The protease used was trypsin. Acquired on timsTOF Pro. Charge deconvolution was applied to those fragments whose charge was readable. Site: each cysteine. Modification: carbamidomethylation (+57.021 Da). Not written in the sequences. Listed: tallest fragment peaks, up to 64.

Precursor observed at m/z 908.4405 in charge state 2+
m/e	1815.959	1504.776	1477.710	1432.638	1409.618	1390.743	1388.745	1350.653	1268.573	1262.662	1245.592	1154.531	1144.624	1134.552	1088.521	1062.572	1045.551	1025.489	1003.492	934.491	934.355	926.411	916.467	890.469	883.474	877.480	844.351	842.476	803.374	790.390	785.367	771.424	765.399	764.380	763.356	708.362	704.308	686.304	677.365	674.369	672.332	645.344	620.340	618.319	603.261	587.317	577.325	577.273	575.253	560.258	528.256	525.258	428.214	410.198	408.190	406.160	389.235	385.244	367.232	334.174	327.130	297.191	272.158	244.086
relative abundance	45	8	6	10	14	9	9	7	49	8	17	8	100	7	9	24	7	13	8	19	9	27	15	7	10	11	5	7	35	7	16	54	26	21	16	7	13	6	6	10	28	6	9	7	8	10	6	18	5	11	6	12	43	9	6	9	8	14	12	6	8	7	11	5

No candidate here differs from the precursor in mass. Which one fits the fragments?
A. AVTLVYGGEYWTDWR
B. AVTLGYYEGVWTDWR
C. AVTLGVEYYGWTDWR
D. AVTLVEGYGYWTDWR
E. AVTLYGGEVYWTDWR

E
Matches (b and y ions) = 6 for A, 4 for B, 4 for C, 6 for D and 9 for E.

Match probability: 0.99
Peak identities: 272.16 is b3; 367.23 is b4-H2O; 385.24 is b4; 577.27 is y4; 587.32 is b6-H2O; 763.36 is y5; 890.47 is b9; 926.41 is y6; 1025.49 is y7; 1154.53 is y8; 1268.57 is y10